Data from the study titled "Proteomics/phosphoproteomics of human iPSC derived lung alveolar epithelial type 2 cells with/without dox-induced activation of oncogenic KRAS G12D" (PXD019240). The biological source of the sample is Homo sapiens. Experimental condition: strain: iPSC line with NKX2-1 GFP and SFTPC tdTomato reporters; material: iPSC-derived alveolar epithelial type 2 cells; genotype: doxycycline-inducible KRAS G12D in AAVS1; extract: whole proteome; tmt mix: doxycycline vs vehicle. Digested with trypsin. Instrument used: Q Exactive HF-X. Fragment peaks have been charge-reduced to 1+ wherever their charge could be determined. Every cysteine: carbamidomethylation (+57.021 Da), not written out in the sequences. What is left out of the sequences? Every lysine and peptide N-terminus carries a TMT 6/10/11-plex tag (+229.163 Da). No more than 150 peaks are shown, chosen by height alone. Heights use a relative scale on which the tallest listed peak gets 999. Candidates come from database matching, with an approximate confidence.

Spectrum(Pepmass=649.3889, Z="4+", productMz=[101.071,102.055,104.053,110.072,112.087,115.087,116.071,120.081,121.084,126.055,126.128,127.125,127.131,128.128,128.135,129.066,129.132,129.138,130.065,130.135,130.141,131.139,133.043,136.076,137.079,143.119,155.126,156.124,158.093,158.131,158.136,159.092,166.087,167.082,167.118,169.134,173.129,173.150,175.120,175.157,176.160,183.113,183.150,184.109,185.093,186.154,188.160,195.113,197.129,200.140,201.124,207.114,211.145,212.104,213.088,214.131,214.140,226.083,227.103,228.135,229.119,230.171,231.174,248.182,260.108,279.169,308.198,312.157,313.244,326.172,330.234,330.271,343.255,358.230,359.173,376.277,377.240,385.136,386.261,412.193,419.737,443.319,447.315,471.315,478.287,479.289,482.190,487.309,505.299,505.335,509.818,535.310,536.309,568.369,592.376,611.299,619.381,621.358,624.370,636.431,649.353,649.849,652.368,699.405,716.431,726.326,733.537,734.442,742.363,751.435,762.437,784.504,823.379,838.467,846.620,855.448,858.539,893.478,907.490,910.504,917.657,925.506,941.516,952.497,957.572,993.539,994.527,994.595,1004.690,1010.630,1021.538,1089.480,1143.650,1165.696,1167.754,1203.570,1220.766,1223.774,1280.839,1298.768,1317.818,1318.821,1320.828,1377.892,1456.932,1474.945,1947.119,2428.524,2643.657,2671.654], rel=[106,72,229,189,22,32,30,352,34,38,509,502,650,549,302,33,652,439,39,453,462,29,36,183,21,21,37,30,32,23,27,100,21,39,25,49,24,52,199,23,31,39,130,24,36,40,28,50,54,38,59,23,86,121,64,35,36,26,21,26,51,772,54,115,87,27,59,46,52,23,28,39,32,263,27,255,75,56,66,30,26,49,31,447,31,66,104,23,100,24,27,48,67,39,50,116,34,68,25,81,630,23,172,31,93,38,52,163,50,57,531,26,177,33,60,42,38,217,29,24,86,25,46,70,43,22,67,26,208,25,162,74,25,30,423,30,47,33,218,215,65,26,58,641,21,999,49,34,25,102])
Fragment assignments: 101.071 [immonium Q], 104.053 [immonium M], 120.081 [immonium F], 121.084 [immonium F M+1], 126.128 [reporter ion], 127.125 [reporter ion], 127.131 [reporter ion], 128.128 [reporter ion], 128.135 [reporter ion], 129.132 [reporter ion], 129.138 [reporter ion], 130.135 [reporter ion], 130.141 [reporter ion], 131.139 [reporter ion], 136.076 [immonium Y], 137.079 [immonium Y M+1], 167.118 [internal-PP-CO], 169.134 [internal-VP-CO], 183.150 [internal-PL-CO], 195.113 [internal-PP], 197.129 [internal-VP], 200.140 [internal-NI-CO], 211.145 [internal-PL], 228.135 [internal-NI], 230.171 [tag ion], 231.174 [tag ion M+1], 260.108 [internal-MQ], 308.198 [internal-PPL], 376.277 [y1], 377.240 [b1], 478.287 [b2], 535.310 [b3], 733.537 [y2], 734.442 [a5], 762.437 [b5], 846.620 [y3], 893.478 [b6], 917.657 [y4], 993.539 [a7], 1004.690 [y5], 1021.538 [b7], 1167.754 [y6], 1280.839 [y7], 1377.892 [y8], 1456.932 [y9-H2O], 1474.945 [y9]
Proposed sequence: FTGNIMQVPPLYSALKK, probability 99%
Modifications: only the fixed ones; Molecular formula: C113[13C]12H203N24[15N]3O29S; Monoisotopic mass: 2593.5274 Da; Matched intensity: 63%; Backbone bonds with an ion: 15 of 16; Organism: Homo sapiens; Observed mass: 2593.526 Da; Stretches of unproven order: N4-I5